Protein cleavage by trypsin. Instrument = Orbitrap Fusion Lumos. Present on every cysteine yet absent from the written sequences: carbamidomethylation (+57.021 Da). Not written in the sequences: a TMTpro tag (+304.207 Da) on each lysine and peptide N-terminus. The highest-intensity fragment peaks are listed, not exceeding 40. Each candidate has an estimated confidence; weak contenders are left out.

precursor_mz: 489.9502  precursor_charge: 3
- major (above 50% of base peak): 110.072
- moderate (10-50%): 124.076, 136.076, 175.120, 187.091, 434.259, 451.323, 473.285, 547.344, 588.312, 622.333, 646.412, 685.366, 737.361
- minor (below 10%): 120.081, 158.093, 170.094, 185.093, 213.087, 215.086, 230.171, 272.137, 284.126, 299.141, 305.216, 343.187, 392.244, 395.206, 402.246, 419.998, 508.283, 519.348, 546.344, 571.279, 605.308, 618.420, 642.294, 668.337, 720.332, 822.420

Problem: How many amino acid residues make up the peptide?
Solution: 10 residues.

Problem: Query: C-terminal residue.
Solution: Arginine, written R.

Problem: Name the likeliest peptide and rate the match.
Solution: ELVHPDALNR - very high

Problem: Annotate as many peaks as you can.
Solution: 110.07 imm. H, 158.09 y1-NH3, 175.12 y1, 185.09 internal PD-CO, 213.09 internal PD, 272.14 y2-NH3, 284.13 internal PDA, 305.22 whole tag, 343.19 y6++, 392.24 b4++, 402.25 y3, 434.26 b1, 473.29 y4, 519.35 a2, 547.34 b2, 588.31 y5, 618.42 a3, 646.41 b3, 668.34 y6-NH3, 685.37 y6, 822.42 y7

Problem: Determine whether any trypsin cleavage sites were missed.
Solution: Zero.